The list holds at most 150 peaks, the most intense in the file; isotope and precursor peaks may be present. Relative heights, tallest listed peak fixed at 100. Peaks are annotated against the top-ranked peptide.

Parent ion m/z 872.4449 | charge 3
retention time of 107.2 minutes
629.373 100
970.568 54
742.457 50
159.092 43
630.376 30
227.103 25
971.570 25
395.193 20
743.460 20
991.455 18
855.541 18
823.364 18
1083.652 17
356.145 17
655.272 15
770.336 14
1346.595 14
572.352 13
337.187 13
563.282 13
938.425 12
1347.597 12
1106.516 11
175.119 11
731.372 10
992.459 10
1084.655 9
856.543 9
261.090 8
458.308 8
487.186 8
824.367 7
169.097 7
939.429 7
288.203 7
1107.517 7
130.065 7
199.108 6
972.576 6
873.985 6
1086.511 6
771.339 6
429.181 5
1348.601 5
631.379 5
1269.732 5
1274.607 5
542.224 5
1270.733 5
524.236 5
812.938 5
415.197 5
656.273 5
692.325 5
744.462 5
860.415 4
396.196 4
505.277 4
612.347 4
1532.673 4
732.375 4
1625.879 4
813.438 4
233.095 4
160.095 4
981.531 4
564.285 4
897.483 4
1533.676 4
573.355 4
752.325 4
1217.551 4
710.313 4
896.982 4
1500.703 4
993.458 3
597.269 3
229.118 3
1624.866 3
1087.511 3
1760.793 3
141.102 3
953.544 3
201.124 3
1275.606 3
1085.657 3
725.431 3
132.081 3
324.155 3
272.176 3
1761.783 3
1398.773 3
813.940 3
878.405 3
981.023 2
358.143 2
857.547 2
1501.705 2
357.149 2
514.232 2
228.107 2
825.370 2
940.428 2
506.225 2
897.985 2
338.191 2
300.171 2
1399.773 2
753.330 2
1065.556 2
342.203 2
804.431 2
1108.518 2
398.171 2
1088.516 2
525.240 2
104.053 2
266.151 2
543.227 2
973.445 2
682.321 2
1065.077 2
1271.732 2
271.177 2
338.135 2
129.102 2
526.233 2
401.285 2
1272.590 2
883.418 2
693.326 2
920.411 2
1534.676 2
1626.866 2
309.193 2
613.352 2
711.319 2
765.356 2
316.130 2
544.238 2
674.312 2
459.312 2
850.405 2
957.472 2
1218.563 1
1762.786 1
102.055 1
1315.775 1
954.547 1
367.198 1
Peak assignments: 102.055 E immonium, 104.053 M immonium, 141.102 PA-CO internal, 159.092 W immonium, 160.095 W immonium 13C, 169.097 PA internal, 175.119 y1+, 199.108 EP-CO internal, 201.124 LD-CO internal, 227.103 EP internal, 228.107 EP internal 13C, 229.118 LD internal, 233.095 a2+, 261.090 b2+, 266.151 PAP internal, 271.177 y2-NH3+, 272.176 WL-CO internal, 288.203 y2+, 300.171 WL internal, 316.130 EW internal, 324.155 PEP internal, 337.187 PAPA internal, 338.135 EPE-H2O internal, 338.191 PAPA internal 13C, 342.203 LDI internal, 356.145 EPE internal, 357.149 EPE internal 13C, 358.143 b3+, 395.193 PEPA internal, 396.196 PEPA internal 13C, 401.285 y3+, 415.197 WLD internal, 458.308 y4+, 459.312 y4+ 13C, 487.186 b4+, 505.277 PAPAPA internal, 524.236 PAPEE internal, 525.240 PAPEE internal 13C, 542.224 PEEW internal, 543.227 PEEW internal 13C, 544.238 EWLD internal, 563.282 PEPAPA internal, 564.285 PEPAPA internal 13C, 572.352 y5+, 573.355 y5+ 13C, 612.347 y6-NH3+, 613.352 y6-NH3+ 13C, 629.373 y6+, 630.376 y6+ 13C, 631.379 y6+ 13C2, 655.272 b6+, 656.273 b6+ 13C, 710.313 PAPEEW internal, 711.319 PAPEEW internal 13C, 725.431 y7-NH3+, 742.457 y7+, 743.460 y7+ 13C, 744.462 y7+ 13C2, 752.325 b7+, 753.330 b7+ 13C, 770.336 PEEWLD internal, 771.339 PEEWLD internal 13C, 804.431 y14-NH3++, 812.938 y14++, 813.438 y14++ 13C, 813.940 y14++ 13C2, 823.364 b8+, 824.367 b8+ 13C, 825.370 b8+ 13C2, 855.541 y8+, 856.543 y8+ 13C, 857.547 y8+ 13C2, 896.982 y16++, 897.483 y16++ 13C, 897.985 y16++ 13C2, 920.411 b9+, 953.544 y9-NH3+, 954.547 y9-NH3+ 13C, 970.568 y9+, 971.570 y9+ 13C, 972.576 y9+ 13C2, 973.445 b10-H2O+, 981.023 y18++, 981.531 y18++ 13C, 991.455 b10+, 992.459 b10+ 13C, 993.458 b10+ 13C2, 1065.077 y20++, 1083.652 y10+, 1084.655 y10+ 13C, 1085.657 y10+ 13C2, 1217.551 b12+, 1218.563 b12+ 13C, 1269.732 y11+, 1270.733 y11+ 13C, 1271.732 y11+ 13C2, 1346.595 b13+, 1347.597 b13+ 13C, 1348.601 b13+ 13C2, 1398.773 y12+, 1399.773 y12+ 13C, 1532.673 b14+, 1533.676 b14+ 13C, 1534.676 b14+ 13C2, 1624.866 y14+, 1625.879 y14+ 13C, 1760.793 b16+, 1761.783 b16+ 13C, 1762.786 b16+ 13C2
Peptide call: MEPEPAPAPAPEEWLDILGNGLLR
How sure: 99%
Modifications: none
Chemical formula: C118H183N29O36S
Calculated monoisotopic mass: 2614.3101 Da
Source protein: Peptidyl-prolyl cis-trans isomerase FKBP8 (FKBP8, Q14318)
Species: Homo sapiens
Order taken from the database: M1-E2, P5-A6, P11-E12

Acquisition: This one is from Homo sapiens. Spectra were acquired by HCD fragmentation.